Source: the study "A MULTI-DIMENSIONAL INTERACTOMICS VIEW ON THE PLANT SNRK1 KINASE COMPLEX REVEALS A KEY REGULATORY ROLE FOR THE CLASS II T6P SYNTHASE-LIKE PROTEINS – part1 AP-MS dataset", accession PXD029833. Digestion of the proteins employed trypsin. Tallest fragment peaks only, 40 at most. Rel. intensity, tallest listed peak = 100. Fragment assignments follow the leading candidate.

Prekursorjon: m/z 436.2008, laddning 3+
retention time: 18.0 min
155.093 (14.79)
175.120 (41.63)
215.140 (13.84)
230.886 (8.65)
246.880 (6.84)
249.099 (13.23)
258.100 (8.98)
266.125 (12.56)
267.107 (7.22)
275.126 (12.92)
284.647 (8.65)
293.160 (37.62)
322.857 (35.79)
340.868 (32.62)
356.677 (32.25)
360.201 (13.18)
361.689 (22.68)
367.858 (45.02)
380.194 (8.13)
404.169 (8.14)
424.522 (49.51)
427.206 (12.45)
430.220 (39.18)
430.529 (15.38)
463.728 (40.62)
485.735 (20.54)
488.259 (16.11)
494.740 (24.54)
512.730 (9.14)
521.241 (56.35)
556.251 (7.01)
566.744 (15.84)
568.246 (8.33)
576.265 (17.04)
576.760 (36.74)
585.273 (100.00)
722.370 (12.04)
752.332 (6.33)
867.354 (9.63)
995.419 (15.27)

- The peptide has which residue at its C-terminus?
  The residue is arginine (R).

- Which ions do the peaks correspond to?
  175.120 = y1, 427.206 = y3, 556.251 = y4, 356.677 = y5 2+, 463.728 = y7 2+, 521.241 = y8 2+, 585.273 = y9 2+, 266.125 = b2, 566.744 = b9 2+, 512.730 = y8-NH3 2+, 576.265 = y9-H2O 2+, 576.760 = y9-NH3 2+, 249.099 = b2-NH3, 430.529 = prec-NH3 3+

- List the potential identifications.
  HQDVDREHDR
Confidence in the match: almost certain, 99%